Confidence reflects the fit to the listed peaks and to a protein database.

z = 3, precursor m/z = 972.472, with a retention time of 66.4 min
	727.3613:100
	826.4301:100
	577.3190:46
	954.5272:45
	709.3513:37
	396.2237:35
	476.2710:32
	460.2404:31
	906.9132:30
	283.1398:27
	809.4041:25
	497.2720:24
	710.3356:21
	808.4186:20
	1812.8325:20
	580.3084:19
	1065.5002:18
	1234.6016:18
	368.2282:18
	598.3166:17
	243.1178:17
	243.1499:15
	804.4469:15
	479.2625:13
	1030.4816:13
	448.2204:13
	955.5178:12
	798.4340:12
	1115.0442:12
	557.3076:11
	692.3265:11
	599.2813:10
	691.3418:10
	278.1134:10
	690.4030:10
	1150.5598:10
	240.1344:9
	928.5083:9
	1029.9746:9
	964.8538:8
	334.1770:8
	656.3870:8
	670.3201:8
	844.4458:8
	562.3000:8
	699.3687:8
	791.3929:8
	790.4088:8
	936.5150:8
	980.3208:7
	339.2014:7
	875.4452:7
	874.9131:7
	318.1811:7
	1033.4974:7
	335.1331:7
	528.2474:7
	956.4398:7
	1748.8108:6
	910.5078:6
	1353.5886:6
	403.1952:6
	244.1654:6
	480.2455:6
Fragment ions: 460.2404 y4, 1812.8325 y16, 906.9132 y16^2+, 956.4398 y17^2+, 1029.9746 y18^2+, 1065.5002 y19^2+, 1115.0442 y20^2+, 1150.5598 y21^2+, 1234.6016 y23^2+, 334.1770 b3, 448.2204 b4, 874.9131 y16-CH4SO^2+, 1033.4974 y19-CH4SO^2+, 528.2474 b5-NH3, 599.2813 b6-NH3, 670.3201 b7-NH3, 1030.4816 y18^2+ M+1
Interpretation: IGYNPAAVAFVPISGWHGDNM[Oxidation]LEPSEK (prob. 90%)
Molecular formula: C132H195N33O40S
Monoisotopic mass: 2914.3960 Da
Bond coverage: 9 of 26
Protein: Elongation factor 1-alpha (PSYICH_LOCUS4170, A0A9P0CKU5)
Species: Psylliodes chrysocephalus
Residues the ladder does not order: I1-Y3, P5-A6, P12-E23, P24-K27

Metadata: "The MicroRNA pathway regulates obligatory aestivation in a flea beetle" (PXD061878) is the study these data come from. Origin (species): Psylliodes chrysocephalus. Conditions of this sample: material: whole body, adult females (pool of 4). Digestion protease: trypsin. Data were collected with HCD fragmentation on Q Exactive.